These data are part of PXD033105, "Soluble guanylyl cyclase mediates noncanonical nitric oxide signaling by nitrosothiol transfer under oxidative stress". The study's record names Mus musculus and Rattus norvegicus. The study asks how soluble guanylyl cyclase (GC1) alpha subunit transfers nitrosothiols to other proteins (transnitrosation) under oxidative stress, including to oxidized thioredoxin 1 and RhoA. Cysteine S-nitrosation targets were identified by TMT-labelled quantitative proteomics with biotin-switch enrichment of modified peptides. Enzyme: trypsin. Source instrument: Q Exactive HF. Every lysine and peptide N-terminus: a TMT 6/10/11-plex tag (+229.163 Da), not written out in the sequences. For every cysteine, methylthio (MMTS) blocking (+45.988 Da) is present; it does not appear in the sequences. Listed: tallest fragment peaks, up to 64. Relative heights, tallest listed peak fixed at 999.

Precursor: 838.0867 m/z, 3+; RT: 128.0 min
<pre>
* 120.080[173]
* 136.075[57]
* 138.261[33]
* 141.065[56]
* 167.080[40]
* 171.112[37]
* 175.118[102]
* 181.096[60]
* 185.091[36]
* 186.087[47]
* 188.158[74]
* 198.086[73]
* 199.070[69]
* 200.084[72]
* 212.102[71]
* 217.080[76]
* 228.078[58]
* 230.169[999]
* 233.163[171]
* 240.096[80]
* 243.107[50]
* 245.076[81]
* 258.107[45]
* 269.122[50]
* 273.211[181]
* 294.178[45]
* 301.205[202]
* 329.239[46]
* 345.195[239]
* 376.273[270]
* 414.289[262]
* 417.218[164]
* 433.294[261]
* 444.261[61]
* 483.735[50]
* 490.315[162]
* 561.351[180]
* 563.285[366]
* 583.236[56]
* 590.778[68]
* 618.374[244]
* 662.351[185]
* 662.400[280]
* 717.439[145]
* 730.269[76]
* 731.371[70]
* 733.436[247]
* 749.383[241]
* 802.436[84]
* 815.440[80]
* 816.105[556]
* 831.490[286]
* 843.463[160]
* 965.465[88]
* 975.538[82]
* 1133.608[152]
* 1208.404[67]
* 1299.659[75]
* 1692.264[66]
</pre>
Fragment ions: 376.273 -> y1, 433.294 -> y2, 561.351 -> y3, 662.400 -> y4, 733.436 -> y5, 975.538 -> y8, 1133.608 -> y10, 301.205 -> b1, 414.289 -> b2, 563.285 -> b3, 662.351 -> b4, 749.383 -> b5, 965.465 -> b7, 731.371 -> b5-H2O, 273.211 -> a1, 186.087 -> int. GAG, 243.107 -> int. GNA, 230.169 -> intact tag
Rank 1: ALCVSESQSAGAGTGNAATQGK [0.99]
Elemental formula: C96[13C]8H176N28[15N]2O37S2
Monoisotopic mass: 2511.2463 Da
Precursor error: -3.2 ppm
Explained intensity: 50%
Backbone bonds with an ion: 13 of 21
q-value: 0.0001
Neutral mass: 2511.238 Da